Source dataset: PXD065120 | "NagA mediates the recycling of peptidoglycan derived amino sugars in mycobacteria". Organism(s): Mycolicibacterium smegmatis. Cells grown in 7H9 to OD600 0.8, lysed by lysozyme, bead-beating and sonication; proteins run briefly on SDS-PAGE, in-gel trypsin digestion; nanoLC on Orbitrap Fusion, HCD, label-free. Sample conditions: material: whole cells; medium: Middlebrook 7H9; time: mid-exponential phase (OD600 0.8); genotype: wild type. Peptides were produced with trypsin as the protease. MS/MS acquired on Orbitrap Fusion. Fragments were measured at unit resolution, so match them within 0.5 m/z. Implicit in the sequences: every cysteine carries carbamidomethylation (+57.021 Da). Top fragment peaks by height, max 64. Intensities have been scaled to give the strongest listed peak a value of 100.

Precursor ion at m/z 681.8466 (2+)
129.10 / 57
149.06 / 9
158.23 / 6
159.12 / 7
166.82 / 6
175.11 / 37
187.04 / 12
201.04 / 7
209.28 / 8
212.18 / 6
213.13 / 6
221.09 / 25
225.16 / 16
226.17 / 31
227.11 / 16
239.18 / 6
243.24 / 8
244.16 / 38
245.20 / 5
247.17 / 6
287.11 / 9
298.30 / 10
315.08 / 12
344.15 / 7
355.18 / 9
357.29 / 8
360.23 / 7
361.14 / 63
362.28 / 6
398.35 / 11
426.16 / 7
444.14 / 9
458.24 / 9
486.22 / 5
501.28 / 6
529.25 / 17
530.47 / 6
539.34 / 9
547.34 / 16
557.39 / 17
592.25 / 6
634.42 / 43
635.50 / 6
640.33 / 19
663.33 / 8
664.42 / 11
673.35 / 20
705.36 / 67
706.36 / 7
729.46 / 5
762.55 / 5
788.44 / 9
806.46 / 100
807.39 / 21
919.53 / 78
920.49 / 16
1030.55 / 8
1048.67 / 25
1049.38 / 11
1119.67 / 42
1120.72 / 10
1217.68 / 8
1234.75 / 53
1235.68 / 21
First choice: SLREATDNTATLA, 98%
Modifications: none; Backbone bonds with an ion: 5 of 12; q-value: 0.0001; Observed mass: 1361.679 Da; Residues the ladder does not order: S1-L2, D7-A13
Assignments:
y7 705.36
y8 806.46
b2 201.04
b3 357.29
b4 486.22
b5 557.39
y8-H2O 788.44
b5-H2O 539.34
b6-H2O 640.33
a5 529.25
a4 or y5-H2O 458.24
y7 13C 706.36
y8 13C 807.39